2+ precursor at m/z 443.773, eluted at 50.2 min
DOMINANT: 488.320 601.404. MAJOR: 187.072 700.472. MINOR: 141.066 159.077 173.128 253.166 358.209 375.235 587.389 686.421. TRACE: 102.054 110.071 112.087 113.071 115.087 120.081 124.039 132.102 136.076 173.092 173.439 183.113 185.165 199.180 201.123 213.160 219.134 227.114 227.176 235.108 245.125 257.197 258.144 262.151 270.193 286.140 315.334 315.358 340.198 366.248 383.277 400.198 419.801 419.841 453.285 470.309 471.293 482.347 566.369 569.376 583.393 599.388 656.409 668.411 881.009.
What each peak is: 102.05 imm(E); 112.09 imm(R-NH3); 132.10 y1; 159.08 a2; 185.17 VL-CO internal; 187.07 b2; 199.18 LL-CO internal; 201.12 y2-H2O; 213.16 VL internal; 219.13 y2; 227.18 LL internal; 258.14 a3; 270.19 LR internal; 286.14 b3; 358.21 y3-NH3; 375.24 y3; 383.28 LLR internal; 470.31 y4-H2O; 471.29 y4-NH3; 482.35 VLLR internal; 488.32 y4; 583.39 y5-H2O; 601.40 y5; 668.41 b6; 700.47 y6
Likeliest peptide: GEVLLRSI (confident)
Formula: C39H71N11O12 | Matched intensity: 77% | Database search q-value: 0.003 | Protein's organism: Homo sapiens | Order not fixed by the main ion series: G1-E2

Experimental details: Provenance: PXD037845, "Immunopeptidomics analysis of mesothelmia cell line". Material from Homo sapiens was analysed. Enzyme field: none; sample not digested. Note that the instrument was Orbitrap Fusion.